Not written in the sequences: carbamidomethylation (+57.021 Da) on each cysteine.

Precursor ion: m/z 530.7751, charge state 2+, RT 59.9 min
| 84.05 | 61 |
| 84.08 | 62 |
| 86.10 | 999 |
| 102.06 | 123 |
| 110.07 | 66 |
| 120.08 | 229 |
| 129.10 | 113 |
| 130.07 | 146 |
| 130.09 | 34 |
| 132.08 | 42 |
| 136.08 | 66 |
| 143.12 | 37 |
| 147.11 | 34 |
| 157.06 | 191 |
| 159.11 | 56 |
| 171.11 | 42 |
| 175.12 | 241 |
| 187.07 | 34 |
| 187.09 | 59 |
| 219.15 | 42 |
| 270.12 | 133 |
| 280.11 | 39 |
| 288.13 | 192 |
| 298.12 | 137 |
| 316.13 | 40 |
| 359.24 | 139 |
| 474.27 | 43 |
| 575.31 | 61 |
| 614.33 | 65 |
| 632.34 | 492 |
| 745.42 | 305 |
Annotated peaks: 86.10 (immonium L/I), 632.34 (y(6)), 745.42 (y(7)), 175.12 (y(1)), 288.13 (a(2)), 359.24 (y(3)), 298.12 (b(2)-H2O), 102.06 (a(1)), 614.33 (y(6)-H2O), 575.31 (y(5)), 84.05 (immonium E-H2O), 474.27 (y(4)), 171.11 (internal LG), 316.13 (b(2)), 143.12 (internal LG-CO), 187.07 (internal DA)
Assignment: EWLGTDALR, almost certain
Precursor mass error: +0.7 ppm
Explained intensity: 70%
Cleavages seen: 6 of 8
Observed mass: 1059.536 Da
Order not shown by the fragments: E1-W2, A7-L8

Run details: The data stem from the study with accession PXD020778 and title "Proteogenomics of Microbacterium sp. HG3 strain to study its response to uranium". The sample is from Microbacterium sp. Sample details: strain: HG3. Digestion enzyme: trypsin. Run on Q Exactive HF.